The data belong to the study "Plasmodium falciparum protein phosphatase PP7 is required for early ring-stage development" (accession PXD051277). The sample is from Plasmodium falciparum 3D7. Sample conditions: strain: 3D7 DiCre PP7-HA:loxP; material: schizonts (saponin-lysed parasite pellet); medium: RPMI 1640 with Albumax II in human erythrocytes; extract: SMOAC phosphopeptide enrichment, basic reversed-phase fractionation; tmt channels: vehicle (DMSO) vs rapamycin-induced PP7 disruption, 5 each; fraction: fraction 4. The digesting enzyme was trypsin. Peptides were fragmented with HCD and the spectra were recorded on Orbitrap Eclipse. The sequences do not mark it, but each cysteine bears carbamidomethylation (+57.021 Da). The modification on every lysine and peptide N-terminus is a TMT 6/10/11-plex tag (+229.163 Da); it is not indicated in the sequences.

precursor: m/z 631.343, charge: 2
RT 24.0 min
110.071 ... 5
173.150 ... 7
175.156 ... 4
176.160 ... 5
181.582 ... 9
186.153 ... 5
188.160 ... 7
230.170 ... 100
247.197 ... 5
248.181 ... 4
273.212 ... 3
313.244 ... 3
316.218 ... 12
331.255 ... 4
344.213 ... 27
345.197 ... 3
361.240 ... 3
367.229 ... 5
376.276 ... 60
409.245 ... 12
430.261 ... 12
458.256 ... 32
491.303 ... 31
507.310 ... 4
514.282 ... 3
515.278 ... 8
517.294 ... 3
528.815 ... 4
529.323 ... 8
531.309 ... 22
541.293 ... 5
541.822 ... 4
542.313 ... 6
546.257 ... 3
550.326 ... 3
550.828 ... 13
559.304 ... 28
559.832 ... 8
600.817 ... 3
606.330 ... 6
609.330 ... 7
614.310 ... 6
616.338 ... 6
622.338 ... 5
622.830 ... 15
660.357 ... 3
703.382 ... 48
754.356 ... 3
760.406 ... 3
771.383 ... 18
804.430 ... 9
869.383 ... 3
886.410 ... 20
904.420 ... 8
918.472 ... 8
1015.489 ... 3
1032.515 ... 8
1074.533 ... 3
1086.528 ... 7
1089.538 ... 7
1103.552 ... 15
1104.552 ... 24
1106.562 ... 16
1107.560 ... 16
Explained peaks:
230.170 tag ion
316.218 a(1)
344.213 b(1)
376.276 y(1)
430.261 a(2)
458.256 b(2)
491.303 y(2)
531.309 a(3)
541.293 b(3)-H2O
559.304 b(3)
606.330 y(3)
622.338 parent-H2O^2+
622.830 parent-NH3^2+
703.382 y(4)
754.356 b(5)-NH3
771.383 b(5)
804.430 y(5)
869.383 b(6)-NH3
886.410 b(6)
918.472 y(6)
Potential peptides:
1) NNTPDDK, probability 0.99
Elemental formula: C47[13C]8H90N12[15N]2O19; Share of listed intensity explained: 62%; Backbone bonds with an ion: 6 of 6; Source protein: Uncharacterized protein (PF3D7_0926200, C0H562); Location: 34-40